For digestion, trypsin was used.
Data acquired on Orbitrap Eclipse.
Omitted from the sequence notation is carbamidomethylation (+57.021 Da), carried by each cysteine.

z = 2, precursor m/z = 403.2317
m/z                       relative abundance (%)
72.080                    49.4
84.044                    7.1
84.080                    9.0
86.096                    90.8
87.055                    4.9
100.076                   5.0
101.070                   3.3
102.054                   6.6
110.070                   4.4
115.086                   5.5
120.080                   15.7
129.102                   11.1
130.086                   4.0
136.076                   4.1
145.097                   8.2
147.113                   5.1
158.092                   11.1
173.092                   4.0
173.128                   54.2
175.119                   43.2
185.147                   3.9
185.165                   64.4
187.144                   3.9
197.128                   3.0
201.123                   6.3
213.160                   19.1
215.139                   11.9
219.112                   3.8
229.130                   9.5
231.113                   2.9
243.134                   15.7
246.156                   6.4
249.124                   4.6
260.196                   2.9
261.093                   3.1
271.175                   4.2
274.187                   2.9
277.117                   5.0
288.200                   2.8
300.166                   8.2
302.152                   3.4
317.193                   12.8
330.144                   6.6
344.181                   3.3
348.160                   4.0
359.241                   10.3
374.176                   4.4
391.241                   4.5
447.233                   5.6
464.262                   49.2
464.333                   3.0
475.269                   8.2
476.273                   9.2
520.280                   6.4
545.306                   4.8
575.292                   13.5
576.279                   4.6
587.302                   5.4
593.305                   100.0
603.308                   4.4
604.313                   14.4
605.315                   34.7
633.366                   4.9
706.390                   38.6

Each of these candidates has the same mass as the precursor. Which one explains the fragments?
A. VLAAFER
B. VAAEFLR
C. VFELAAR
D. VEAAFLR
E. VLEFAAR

E
b and y ions matched in the spectrum: 4 for A, 3 for B, 4 for C, 3 for D and 7 for E.

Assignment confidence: very strong, 99%
Peaks accounted for: 593.31 y5, 86.10 L/I immonium, 185.17 a2, 72.08 V immonium, 464.26 y4, 175.12 y1, 706.39 y6, 213.16 b2, 243.13 int(LE), 120.08 F immonium, 575.29 y5-H2O, 317.19 y3, 215.14 int(LE-CO), 158.09 y1-NH3, 229.13 y2-NH3, 300.17 y3-NH3, 84.04 E-H2O immonium, 102.05 E immonium, 246.16 y2, 447.23 y4-NH3, 277.12 int(EF), 576.28 y5-NH3, 249.12 int(EF-CO), 219.11 int(FA)